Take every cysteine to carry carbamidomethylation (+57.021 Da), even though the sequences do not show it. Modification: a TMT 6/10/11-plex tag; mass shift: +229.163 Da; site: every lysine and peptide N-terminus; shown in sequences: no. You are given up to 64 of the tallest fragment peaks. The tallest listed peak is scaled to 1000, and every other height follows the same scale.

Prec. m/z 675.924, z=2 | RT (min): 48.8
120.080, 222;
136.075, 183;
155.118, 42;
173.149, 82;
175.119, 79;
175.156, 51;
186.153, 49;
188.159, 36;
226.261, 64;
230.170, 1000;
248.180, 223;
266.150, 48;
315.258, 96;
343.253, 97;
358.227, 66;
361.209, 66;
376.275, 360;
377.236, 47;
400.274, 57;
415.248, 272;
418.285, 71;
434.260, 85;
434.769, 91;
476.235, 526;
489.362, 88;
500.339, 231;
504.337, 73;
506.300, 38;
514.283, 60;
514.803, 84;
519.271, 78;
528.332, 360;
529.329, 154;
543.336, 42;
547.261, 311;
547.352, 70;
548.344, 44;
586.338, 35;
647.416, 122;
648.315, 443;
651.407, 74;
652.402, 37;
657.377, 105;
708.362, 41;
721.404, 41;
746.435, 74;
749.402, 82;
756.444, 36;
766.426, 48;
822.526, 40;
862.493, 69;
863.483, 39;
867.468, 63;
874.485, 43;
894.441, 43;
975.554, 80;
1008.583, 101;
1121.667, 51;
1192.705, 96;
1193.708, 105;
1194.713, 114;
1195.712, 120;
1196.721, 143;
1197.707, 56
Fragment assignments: 376.28 y1; 489.36 y2; 822.53 y5; 1008.58 y7; 343.25 b1; 400.27 b2; 586.34 b4; 749.40 b5; 862.49 b6; 315.26 a1; 721.40 a5; 136.08 immonium Y; 230.17 cleaved tag
Peptide: IGQ[Deamidated]GYLIK (fairly high, 85%)
Modified residues: deamidation on Q3
Elemental formula: C58[13C]8H109N11[15N]2O16
Theoretical neutral mass: 1349.8324 Da
Matched intensity: 29%
Bond coverage: 7 of 7
Protein's organism: Homo sapiens
Residues the ladder does not order: none

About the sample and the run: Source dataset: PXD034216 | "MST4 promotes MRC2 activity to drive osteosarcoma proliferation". The specimen is from Homo sapiens. Conditions of this sample: strain: SaOS-2; material: osteosarcoma cells; tmt mix: MST4 overexpression and empty vector control, three replicates each. The proteins had been digested by trypsin. The spectra come from Orbitrap Fusion, and fragmentation was by HCD.